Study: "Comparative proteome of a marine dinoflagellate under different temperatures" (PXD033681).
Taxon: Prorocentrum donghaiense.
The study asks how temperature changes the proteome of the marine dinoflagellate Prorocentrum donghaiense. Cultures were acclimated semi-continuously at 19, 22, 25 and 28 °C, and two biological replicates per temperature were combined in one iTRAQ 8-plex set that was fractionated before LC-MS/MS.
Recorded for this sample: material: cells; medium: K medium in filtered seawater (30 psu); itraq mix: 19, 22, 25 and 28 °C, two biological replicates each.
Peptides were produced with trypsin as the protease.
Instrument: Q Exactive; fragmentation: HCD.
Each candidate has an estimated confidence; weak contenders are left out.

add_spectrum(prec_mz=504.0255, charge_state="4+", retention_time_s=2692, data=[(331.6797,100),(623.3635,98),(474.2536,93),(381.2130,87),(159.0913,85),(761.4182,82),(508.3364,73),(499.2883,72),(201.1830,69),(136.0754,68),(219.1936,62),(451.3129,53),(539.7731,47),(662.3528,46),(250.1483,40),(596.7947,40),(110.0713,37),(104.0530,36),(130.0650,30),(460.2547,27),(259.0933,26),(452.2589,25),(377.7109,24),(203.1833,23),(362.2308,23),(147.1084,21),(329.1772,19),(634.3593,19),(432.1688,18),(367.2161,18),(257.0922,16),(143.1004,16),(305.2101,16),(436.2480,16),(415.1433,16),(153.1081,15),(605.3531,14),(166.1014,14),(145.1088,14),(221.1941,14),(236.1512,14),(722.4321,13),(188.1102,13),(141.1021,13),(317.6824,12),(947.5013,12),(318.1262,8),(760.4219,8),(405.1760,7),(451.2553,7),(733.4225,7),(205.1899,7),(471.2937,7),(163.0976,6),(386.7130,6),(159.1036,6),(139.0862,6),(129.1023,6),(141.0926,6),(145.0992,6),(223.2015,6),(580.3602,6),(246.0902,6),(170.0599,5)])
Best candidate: [iTRAQ8plex]-GHYVWMNVVDGK[iTRAQ8plex], 99%
PTMs: an iTRAQ 8-plex tag on the N-terminus and an iTRAQ 8-plex tag on K12; Formula: C78[13C]14H141N23[15N]2O23S; Monoisotopic mass: 2012.0763 Da; Mass error: -1.7 ppm; Explained intensity: 66%; From protein: Uncharacterized protein (PCOR1329_LOCUS66404, A0ABN9WGU6); Position in protein: 397-408; Precursor neutral mass: 2012.073 Da; Order taken from the database: none
Marked peaks:
mz,ion
104.0530,immonium M
110.0713,immonium H
136.0754,immonium Y
159.0913,immonium W
246.0902,internal MN
250.1483,b2^2+
305.2101,tag ion
318.1262,internal WM
331.6797,b3^2+
362.2308,b1
381.2130,b4^2+
432.1688,internal WMN
451.3129,y1
471.2937,a2
474.2536,b5^2+
499.2883,b2
508.3364,y2
539.7731,b6^2+
596.7947,b7^2+
605.3531,y3-H2O
623.3635,y3
634.3593,a3
662.3528,b3
722.4321,y4
733.4225,a4
761.4182,b4
947.5013,b5